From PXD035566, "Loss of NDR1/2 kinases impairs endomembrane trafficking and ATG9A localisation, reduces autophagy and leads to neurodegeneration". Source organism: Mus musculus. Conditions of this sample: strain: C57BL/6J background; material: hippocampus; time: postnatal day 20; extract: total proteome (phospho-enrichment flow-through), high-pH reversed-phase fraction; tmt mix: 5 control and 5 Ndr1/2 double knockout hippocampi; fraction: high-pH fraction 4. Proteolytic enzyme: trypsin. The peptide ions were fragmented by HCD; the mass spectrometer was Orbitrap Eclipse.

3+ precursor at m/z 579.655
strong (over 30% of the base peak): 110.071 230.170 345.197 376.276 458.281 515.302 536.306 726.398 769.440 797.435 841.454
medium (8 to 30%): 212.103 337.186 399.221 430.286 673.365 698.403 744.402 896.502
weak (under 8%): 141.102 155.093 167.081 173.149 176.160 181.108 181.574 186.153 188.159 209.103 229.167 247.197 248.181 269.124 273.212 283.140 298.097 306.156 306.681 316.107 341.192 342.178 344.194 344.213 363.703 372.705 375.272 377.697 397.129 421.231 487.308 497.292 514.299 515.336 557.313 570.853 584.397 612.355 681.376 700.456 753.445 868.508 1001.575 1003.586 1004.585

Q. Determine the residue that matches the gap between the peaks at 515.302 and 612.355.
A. Observed difference: 97.053. Matching residue: proline (P). Residue mass: 97.053.

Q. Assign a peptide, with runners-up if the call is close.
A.
- (+229.16)-DLGPNAVPAHC(+57.02)K(+229.16) (0.99)

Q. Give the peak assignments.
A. y(1) 376.28, y(2) 536.31, y(3) 673.37, y(3)++ 337.19, y(4) 744.40, y(4)++ 372.71, y(5) 841.45, y(5)++ 421.23, b(1) 345.20, b(2) 458.28, b(3) 515.30, b(4) 612.36, b(5) 726.40, b(6) 797.44, b(7) 896.50, b(3)-H2O 497.29, a(2) 430.29, a(3) 487.31, a(5) 698.40, a(6) 769.44, a(7) 868.51, int(AH-CO) 181.11, int(AH) 209.10, int(PN) 212.10, int(GPN) 269.12, int(PNA) 283.14, int(HC(+57.02)) 298.10, int(PAH) 306.16, immonium H 110.07, intact tag 230.17